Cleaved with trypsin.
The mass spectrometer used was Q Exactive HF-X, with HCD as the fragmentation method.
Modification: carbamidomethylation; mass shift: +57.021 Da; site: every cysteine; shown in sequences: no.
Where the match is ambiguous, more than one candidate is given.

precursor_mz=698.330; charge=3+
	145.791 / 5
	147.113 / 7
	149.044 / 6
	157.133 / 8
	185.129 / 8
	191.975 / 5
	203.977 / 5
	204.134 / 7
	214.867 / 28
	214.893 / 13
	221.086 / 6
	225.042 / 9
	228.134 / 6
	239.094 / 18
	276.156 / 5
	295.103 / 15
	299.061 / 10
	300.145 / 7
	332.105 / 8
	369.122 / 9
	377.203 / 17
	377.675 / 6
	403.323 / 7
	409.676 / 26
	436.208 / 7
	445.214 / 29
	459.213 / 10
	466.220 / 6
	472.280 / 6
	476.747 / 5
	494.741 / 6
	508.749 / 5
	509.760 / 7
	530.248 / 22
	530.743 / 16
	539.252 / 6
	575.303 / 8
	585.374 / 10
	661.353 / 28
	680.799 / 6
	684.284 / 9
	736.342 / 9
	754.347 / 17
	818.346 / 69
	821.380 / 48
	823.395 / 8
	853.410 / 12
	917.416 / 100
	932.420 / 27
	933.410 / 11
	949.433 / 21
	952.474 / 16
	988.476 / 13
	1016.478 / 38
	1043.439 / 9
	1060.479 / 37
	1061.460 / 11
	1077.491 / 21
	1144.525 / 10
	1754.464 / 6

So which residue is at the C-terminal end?
K, lysine.

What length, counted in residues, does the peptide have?
18 residues in total.

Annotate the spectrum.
{"147.113": "y1", "276.156": "y2", "377.203": "y3", "661.353": "y6", "821.380": "y7", "949.433": "y8", "1077.491": "y9", "539.252": "y9 2+", "818.346": "b7", "409.676": "b7 2+", "917.416": "b8", "459.213": "b8 2+", "1016.478": "b9", "508.749": "b9 2+", "1144.525": "b10", "472.280": "y4-H2O", "932.420": "y8-NH3", "466.220": "y8-H2O 2+", "1060.479": "y9-NH3", "530.248": "y9-H2O 2+", "530.743": "y9-NH3 2+", "754.347": "b7-CH4SO", "853.410": "b8-CH4SO", "228.134": "int(IN)", "332.105": "int(CGN)"}

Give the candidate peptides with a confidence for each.
M[Oxidation]INRGDDVVQQCGNLTEK, 0.99

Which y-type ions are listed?
y1, y2, y3, y6, y7, y8 and y9.